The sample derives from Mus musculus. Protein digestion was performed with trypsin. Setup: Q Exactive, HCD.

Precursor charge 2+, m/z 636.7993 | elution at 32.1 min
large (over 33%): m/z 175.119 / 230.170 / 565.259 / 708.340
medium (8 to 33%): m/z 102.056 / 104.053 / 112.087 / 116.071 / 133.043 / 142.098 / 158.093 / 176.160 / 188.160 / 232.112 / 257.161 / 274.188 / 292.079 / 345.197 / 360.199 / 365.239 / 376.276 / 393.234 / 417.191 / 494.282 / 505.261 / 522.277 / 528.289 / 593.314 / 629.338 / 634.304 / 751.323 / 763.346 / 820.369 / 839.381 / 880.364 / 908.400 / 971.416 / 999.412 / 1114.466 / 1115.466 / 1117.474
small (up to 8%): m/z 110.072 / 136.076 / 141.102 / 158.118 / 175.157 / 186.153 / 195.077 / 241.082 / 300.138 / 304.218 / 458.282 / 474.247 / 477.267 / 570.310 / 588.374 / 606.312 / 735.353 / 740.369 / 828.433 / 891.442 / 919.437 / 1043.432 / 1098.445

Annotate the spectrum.
708.340: b4
230.170: tag ion
565.259: y4
175.119: y1
522.277: b2
839.381: b5
158.093: y1-NH3
393.234: b1
133.043: Imm-C(cam)
365.239: a1
999.412: b6
593.314: b3
104.053: Imm-M
751.323: y6
102.056: Imm-E
274.188: y2
292.079: internal-MC(+57.02)
417.191: y3-NH3
257.161: y2-NH3
880.364: y7
971.416: a6
494.282: a2
112.087: Imm-R-NH3
136.076: Imm-Y

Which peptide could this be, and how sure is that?
  (+229.16)-YEADMC(+57.02)VR [0.99]

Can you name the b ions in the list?
b1, b2, b3, b4, b5 and b6.